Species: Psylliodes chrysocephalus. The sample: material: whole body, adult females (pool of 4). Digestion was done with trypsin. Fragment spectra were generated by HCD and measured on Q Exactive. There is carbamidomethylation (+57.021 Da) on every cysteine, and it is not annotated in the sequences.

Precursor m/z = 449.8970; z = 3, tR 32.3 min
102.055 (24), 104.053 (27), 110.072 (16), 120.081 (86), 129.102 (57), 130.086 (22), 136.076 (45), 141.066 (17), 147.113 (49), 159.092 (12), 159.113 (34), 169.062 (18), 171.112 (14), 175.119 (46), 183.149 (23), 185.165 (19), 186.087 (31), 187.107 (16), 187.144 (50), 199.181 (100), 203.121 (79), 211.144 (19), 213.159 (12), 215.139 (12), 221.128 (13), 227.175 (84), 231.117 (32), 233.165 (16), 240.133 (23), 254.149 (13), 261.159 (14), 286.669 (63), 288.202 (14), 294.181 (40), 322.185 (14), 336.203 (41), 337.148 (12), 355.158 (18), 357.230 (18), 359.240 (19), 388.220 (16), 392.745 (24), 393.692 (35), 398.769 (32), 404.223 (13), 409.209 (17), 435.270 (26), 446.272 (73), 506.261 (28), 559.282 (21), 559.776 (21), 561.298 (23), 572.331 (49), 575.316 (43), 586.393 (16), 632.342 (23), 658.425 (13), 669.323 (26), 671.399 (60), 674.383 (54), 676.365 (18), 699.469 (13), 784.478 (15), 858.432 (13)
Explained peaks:
446.272,y4
175.119,y1
575.316,y5
102.055,a1
359.240,y3
169.062,b2-H2O
355.158,b4-H2O
676.365,y6
288.202,y2
858.432,y8-H2O
Peptide: EGVSVEATESALR - 90%
Molecular formula: C55H94N16O23 | Precursor mass error: +1.0 ppm | Bonds covered: 6 of 12 | Stretches of unproven order: E1-A7